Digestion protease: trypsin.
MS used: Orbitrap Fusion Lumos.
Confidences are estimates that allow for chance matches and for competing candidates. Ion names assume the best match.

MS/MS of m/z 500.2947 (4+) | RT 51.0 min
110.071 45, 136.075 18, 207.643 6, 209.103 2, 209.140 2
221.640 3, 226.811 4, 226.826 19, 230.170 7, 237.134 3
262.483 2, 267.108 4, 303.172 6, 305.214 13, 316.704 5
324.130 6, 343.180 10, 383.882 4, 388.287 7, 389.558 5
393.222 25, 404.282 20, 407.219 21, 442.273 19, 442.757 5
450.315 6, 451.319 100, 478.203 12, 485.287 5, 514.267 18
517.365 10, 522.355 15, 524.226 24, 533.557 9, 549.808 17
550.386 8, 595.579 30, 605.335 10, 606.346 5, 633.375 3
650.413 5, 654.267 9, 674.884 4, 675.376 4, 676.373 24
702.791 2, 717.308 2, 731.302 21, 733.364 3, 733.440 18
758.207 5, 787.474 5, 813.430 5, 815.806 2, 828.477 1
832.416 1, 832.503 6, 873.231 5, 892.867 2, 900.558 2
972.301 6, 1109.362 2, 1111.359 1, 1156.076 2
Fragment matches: [(110.07, "immonium H"), (209.14, "internal VH-CO"), (237.13, "internal VH"), (267.11, "internal HE"), (305.21, "cleaved tag"), (389.56, "y7^3"), (404.28, "b1"), (442.27, "y5-NH3^2"), (451.32, "y1"), (485.29, "b6^2"), (517.37, "b2"), (522.36, "y2"), (549.81, "b7^2"), (606.35, "b8^2"), (650.41, "y3"), (674.88, "b9^2"), (733.44, "b4"), (787.47, "y4"), (832.50, "b5"), (900.56, "y5")]
Candidate: [+304.2071]-VITDVHEIHQAK[+304.2071]
Certainty: 99%
Alternatives: none
PTMs: a TMTpro tag on the N-terminus and a TMTpro tag on K12 | Molecular formula: C77[13C]14H150N20[15N]4O25 | Monoisotopic mass: 1997.1555 Da | Intensity explained: 45% | Bond coverage: 10 of 11 | Protein: 2-dehydro-3-deoxyphosphooctonate aldolase (kdsA, P61653) | Location: 96-107 | Neutral mass: 1997.150 Da | Stretches of unproven order: T3-D4